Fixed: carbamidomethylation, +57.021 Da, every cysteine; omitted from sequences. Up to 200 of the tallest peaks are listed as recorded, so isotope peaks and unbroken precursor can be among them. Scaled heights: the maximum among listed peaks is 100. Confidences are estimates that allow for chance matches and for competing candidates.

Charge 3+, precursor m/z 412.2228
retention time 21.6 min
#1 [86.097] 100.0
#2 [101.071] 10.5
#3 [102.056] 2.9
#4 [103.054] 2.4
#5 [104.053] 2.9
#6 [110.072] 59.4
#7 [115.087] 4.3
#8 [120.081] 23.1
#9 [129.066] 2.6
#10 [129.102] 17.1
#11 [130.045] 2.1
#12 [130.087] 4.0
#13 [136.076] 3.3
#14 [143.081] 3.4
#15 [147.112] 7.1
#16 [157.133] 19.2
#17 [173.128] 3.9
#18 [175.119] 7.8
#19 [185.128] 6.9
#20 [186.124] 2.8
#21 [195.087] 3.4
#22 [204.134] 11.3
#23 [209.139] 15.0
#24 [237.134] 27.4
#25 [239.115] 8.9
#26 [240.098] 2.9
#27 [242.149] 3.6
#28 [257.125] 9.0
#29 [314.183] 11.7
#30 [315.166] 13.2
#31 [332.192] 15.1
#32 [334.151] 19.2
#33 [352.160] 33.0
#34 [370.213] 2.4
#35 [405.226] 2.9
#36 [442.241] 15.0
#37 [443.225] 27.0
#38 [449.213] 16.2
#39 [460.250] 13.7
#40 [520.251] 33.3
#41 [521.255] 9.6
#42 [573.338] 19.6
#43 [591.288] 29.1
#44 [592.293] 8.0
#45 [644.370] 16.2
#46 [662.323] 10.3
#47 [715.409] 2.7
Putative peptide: HVDPAAAIQQGK (prob. 0.99)
Mods: none
Formula: C53H87N17O17
Error: -0.0 ppm
Bonds covered: 10 of 11
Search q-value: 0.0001
Protein match: Fumarate reductase iron-sulfur subunit (frdB, P0AC49)
Residues: 218-229
Protein's organism: Escherichia coli
Measured neutral mass: 1233.647 Da
Stretches of unproven order: H1-V2
Annotated peaks: imm L/I (86.097); imm H (110.072); b5+ (520.251); b3+ (352.160); b6+ (591.288); b2+ (237.134); y4-NH3+ (443.225); y5+ (573.338); b3-H2O+ (334.151); int. AI-CO (157.133); y1-H2O+ (129.102); b4+ (449.213); y6+ (644.370); y3+ (332.192); y4-H2O+ (442.241); a2+ (209.139); y4+ (460.250); y3-NH3+ (315.166); y3-H2O+ (314.183); y2+ (204.134); imm Q (101.071); b7+ (662.323); b5+ M+1 (521.255); int. QQ (257.125); b6+ M+1 (592.293); y1+ (147.112); int. AI (185.128); int. AA-CO (115.087); y1-NH3+ (130.087); int. IQ (242.149); int. AA (143.081); y2-H2O+ (186.124); y7+ (715.409)

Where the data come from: Species: Escherichia coli. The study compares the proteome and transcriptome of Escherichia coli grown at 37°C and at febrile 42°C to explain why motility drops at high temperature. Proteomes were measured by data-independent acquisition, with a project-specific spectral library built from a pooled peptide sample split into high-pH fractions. Conditions of this sample: run type: fraction series; material: cells; pool: peptides of all growth temperatures (37°C and 42°C); extract: high pH reversed-phase peptide fraction. Enzyme: trypsin. The mass spectrometer was Q Exactive.